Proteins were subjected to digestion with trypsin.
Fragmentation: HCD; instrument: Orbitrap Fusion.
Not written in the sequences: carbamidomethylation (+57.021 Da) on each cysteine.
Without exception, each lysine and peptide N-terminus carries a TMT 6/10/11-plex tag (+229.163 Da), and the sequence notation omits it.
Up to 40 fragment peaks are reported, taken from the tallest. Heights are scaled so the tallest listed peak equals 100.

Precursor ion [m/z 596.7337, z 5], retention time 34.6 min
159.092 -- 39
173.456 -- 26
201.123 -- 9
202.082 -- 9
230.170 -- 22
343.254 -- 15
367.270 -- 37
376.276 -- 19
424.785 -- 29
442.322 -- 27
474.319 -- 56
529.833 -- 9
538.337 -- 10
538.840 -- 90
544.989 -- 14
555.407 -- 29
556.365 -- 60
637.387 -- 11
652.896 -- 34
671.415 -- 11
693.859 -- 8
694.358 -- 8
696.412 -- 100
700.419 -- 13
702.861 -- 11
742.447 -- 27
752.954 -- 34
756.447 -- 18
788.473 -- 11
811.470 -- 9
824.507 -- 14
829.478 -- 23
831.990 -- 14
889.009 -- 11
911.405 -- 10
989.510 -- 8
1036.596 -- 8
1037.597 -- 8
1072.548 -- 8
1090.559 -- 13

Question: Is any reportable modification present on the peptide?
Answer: Negative.

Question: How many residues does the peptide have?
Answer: The peptide is 20 residues long.

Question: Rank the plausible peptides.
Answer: LVNWSCTLNSAISDIEVDKK
Confidence: firm

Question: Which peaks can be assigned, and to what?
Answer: 376.276: y1; 367.270: y2^2; 424.785: y3^2; 474.319: y4^2; 538.840: y5^2; 652.896: y7^2; 696.412: y8^2; 752.954: y9^2; 788.473: y10^2; 831.990: y11^2; 889.009: y12^2; 343.254: b1; 442.322: b2; 556.365: b3; 742.447: b4; 829.478: b5; 989.510: b6; 1090.559: b7; 529.833: y5-18^2; 811.470: b5-18; 1072.548: b7-18; 201.123: int(IS); 202.082: int(NS); 159.092: imm. W; 230.170: intact tag

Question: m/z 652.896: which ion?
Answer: That peak, m/z 652.896, is y7^2: the last 7 residues (DIEVDKK), charge 2+.

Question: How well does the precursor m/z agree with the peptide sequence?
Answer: The theoretical value, m/z 596.7344, yields a relative error of -1.1 ppm.